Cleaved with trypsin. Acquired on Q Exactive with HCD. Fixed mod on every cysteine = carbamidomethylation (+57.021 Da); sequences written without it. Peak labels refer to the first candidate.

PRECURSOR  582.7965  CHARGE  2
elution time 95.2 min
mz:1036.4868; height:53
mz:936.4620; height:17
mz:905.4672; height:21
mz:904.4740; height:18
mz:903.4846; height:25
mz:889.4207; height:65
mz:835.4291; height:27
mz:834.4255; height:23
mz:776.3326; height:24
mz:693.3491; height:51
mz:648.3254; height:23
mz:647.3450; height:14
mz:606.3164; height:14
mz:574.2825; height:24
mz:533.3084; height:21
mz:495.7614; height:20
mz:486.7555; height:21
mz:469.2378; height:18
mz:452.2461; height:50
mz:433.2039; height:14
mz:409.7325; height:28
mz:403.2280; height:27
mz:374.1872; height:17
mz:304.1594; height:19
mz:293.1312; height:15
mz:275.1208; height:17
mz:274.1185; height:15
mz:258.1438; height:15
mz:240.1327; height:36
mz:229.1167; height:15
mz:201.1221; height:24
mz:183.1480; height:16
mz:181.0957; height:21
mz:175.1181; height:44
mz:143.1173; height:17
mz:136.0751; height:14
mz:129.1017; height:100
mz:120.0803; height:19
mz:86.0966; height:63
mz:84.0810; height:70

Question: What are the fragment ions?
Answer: 175.1181: y1 +R; 304.1594: y2 +E; 433.2039: y3 +E; 776.3326: y6 +EVD; 889.4207: y7 +L; 1036.4868: y8 +F; 574.2825: prec-NH3^2+; 84.0810: imm(K-NH3); 86.0966: imm(L/I); 120.0803: imm(F)

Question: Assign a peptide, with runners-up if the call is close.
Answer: KFLEVDEER
How sure: firm
Next best: nothing close

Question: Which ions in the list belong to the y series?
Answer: y1, y2, y3, y6, y7 and y8.

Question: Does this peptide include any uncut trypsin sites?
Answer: Yes, 1; the enzyme did not cut after K1.

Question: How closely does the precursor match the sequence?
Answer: Taking 582.7984 as the calculated m/z, the error equals -3.3 ppm.

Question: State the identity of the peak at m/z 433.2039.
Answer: m/z 433.2039 corresponds to y3, i.e. the last 3 residues (EER), charge 1+.